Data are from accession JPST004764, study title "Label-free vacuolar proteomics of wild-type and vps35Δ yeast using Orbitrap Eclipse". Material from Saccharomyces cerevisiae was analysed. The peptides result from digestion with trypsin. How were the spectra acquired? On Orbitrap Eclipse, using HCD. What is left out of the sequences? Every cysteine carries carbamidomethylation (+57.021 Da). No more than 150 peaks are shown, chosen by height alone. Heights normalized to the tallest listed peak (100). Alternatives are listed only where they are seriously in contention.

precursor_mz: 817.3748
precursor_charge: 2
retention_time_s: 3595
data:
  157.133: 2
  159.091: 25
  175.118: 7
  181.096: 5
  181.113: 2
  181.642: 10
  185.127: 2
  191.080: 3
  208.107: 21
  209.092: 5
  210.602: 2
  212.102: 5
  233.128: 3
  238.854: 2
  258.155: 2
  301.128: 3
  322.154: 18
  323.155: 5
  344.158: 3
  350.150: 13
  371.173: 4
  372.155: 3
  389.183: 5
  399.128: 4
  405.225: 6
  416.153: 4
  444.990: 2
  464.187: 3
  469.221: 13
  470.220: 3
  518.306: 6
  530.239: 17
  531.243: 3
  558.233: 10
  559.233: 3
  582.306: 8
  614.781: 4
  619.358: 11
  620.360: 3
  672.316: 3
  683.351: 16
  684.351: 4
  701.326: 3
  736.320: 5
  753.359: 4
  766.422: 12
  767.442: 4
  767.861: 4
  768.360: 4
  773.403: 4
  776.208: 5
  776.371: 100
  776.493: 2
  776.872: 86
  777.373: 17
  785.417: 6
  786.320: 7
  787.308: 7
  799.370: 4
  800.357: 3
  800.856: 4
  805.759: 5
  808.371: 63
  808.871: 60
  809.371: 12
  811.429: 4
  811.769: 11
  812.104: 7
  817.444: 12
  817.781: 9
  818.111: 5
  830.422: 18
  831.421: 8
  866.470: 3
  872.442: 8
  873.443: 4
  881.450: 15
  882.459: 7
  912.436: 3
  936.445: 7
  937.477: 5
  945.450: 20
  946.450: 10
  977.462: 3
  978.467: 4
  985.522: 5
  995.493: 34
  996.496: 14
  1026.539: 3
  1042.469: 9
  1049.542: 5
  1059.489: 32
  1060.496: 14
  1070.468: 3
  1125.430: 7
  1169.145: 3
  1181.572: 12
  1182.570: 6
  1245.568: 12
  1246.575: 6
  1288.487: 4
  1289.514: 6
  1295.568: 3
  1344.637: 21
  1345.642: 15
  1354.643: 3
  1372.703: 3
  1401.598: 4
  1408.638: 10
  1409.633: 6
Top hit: QPYWNDFTLFM[+15.9949]R
Reliability: very high
Error: -2.7 ppm | Intensity explained: 58% | Cleavages seen: 10 of 11 | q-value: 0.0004 | Organism: Saccharomyces cerevisiae | Precursor neutral mass: 1632.735 Da
Explained peaks:
  808.371 precursor-18(2+)
  808.871 precursor-18(2+) 13C
  995.493 y8-64
  1059.489 y8
  159.091 imm. W
  1344.637 y10-64
  208.107 b2-18
  945.450 y7
  830.422 y6
  322.154 y2
  683.351 y5
  881.450 y7-64
  1345.642 y10-64 13C
  1060.496 y8 13C
  996.496 y8-64 13C
  469.221 y3
  350.150 int(YW)
  809.371 precursor-18(2+) 13C2
  1245.568 y9
  766.422 y6-64
  1181.572 y9-64
  619.358 y5-64
  946.450 y7 13C
  1408.638 y10
  558.233 b4-17
  1042.469 y8-17
  831.421 y6 13C
  582.306 y4
  787.308 b6-17
  175.118 y1
  786.320 b6-18
  882.459 y7-64 13C
  1409.633 y10 13C
  1182.570 y9-64 13C
  518.306 y4-64
  1246.575 y9 13C
  405.225 y3-64
  209.092 b2-17
  389.183 b3
  323.155 y2 13C
  684.351 y5 13C
  416.153 int(WND)
  614.781 y9-17(2+)
  371.173 b3-18
  470.220 y3 13C
  301.128 int(WN)
  372.155 b3-17
  1295.568 b10-17
  559.233 b4-17 13C
  620.360 y5-64 13C
  258.155 y2-64